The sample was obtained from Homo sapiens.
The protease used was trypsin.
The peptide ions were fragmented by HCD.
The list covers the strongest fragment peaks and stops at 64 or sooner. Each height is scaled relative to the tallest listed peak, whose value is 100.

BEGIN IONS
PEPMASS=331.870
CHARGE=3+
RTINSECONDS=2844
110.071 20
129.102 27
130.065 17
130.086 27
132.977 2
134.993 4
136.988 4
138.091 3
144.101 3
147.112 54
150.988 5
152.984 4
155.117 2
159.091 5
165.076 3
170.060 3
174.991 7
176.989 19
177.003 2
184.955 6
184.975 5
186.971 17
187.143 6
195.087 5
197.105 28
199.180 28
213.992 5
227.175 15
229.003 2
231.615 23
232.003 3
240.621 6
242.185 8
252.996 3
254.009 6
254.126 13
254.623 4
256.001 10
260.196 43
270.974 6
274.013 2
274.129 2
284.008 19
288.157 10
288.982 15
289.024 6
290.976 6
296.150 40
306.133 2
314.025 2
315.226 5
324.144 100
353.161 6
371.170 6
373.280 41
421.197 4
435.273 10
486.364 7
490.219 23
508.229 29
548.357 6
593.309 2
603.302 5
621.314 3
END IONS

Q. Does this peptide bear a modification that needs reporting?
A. None.

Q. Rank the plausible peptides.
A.
#1 HWPSILLK, strong, 90%

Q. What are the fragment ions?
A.
ion	m/z
imm(H)	110.071
y1-H2O	129.102
y1-NH3	130.086
y1	147.112
imm(W)	159.091
y3++	187.143
internal IL-CO	199.180
internal IL	227.175
y2-H2O	242.185
y2	260.196
a2	296.150
b2-H2O	306.133
b2	324.144
internal WPS-H2O	353.161
internal WPS	371.170
y3	373.280
b3	421.197
y4	486.364
b4-H2O	490.219
b4	508.229
b5-H2O	603.302
b5	621.314

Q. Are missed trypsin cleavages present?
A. None.

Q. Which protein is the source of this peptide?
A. tRNA 2'-phosphotransferase 1 (TRPT1, Q86TN4), residues 136 to 143.